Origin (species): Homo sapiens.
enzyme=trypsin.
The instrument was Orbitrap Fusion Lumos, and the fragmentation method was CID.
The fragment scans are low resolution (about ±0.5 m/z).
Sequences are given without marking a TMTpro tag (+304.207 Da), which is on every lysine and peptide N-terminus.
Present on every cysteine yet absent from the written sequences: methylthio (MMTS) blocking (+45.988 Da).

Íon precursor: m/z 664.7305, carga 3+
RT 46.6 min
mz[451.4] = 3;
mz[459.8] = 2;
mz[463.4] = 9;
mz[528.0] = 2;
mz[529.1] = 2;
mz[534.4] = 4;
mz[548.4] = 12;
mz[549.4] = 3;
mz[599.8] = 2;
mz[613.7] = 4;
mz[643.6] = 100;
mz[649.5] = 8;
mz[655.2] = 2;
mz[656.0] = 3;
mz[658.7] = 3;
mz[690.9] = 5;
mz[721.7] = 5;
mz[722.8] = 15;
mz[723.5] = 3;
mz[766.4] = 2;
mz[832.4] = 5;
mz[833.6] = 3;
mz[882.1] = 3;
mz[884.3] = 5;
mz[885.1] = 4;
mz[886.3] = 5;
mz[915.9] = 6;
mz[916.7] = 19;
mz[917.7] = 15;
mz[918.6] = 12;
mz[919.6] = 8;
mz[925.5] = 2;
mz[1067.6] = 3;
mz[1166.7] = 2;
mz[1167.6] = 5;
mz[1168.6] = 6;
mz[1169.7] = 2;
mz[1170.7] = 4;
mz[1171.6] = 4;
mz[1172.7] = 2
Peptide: STKPGFAM(+15.99)PK
Estimated confidence: 99%
Alternative assignments: none
PTMs: oxidation on M8; Theoretical neutral mass: 1991.1696 Da; Error: +0.1 ppm; Share of listed intensity explained: 19%; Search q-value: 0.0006; Precursor neutral mass: 1991.170 Da
Identified fragments: 451.4 y1, 463.4 b3++, 548.4 y2, 549.4 y2 isotope, 649.5 b7++, 722.8 b8++, 766.4 y4, 925.5 b3, 1067.6 y7